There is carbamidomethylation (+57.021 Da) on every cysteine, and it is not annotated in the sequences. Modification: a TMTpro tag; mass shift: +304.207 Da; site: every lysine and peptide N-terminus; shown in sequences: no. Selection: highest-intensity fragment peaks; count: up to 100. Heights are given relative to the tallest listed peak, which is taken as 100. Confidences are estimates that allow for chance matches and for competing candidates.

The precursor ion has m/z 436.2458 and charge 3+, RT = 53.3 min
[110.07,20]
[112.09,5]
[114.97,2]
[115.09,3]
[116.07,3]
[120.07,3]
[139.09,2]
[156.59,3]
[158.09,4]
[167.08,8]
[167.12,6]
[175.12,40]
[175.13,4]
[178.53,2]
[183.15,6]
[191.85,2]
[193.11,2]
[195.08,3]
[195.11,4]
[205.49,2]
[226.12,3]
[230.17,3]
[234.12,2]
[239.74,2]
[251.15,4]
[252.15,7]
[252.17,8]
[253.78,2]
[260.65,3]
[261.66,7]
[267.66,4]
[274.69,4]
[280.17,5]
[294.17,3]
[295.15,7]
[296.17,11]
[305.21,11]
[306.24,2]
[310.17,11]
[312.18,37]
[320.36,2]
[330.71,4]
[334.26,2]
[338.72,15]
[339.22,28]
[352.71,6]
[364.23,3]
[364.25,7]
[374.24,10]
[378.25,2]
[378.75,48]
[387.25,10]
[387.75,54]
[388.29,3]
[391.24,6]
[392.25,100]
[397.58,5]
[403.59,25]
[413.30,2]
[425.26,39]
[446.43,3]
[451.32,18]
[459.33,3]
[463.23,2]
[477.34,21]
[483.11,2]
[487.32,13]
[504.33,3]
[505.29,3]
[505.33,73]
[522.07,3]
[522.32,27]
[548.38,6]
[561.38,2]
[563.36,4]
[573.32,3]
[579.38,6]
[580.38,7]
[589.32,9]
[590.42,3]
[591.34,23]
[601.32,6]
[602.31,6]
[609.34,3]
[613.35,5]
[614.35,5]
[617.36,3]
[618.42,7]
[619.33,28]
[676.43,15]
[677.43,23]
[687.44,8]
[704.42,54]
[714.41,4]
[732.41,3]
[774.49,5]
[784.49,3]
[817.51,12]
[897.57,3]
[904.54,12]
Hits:
1. SLLS[Phospho]PLHR	99%
Modifications: phosphorylation on S4
Elemental formula: C49[13C]7H97N14[15N]2O17P
Precursor error: +1.9 ppm
Protein match: Dual specificity protein phosphatase 16 (DUSP16, Q9BY84)
Protein's organism: Homo sapiens
Ions assigned: 110.07: imm H, 112.09: imm R-NH3, 156.59: y(2)++, 158.09: y(1)-NH3, 175.12: y(1), 251.15: internal LH, 261.66: y(4)++, 294.17: y(2)-H2O, 295.15: y(2)-NH3, 296.17: y(5)-H3PO4++, 305.21: whole tag, 312.18: y(2), 352.71: y(6)-H3PO4++, 364.25: a(1), 392.25: b(1), 403.59: prec-H3PO4+++, 425.26: y(3), 477.34: a(2), 487.32: b(2)-H2O, 505.29: y(4)-NH3, 505.33: b(2), 522.32: y(4), 590.42: a(3), 591.34: y(5)-H3PO4, 618.42: b(3), 687.44: b(4)-H3PO4, 704.42: y(6)-H3PO4, 784.49: b(5)-H3PO4, 817.51: y(7)-H3PO4, 897.57: b(6)-H3PO4

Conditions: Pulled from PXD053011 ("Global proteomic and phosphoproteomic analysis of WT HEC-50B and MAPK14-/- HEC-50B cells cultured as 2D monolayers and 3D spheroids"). Taxonomy: Homo sapiens. The study asks how 3D spheroid culture, which mimics malignant peritoneal effusion, changes the proteome and phosphoproteome of high grade endometrial carcinoma cells, and whether the kinase MAPK14 (p38a) is needed for these changes. Wild type and MAPK14 knockout HEC-50B cells were grown as 2D monolayers or 3D spheroids for 12 days in biological triplicate, then TMTpro 16plex labelled and pooled. These runs are the phosphopeptide-enriched fractions of the pooled plex. Sample details: strain: HEC-50B; material: cells; time: 12 days culture; extract: phosphopeptides (Fe-NTA enrichment); mixed conditions: wild type and MAPK14 knockout, 2D monolayer and 3D spheroid; fraction: 2. The peptides come from proteins digested with trypsin. Tandem mass spectra were obtained on Orbitrap Exploris 480 by means of HCD fragmentation.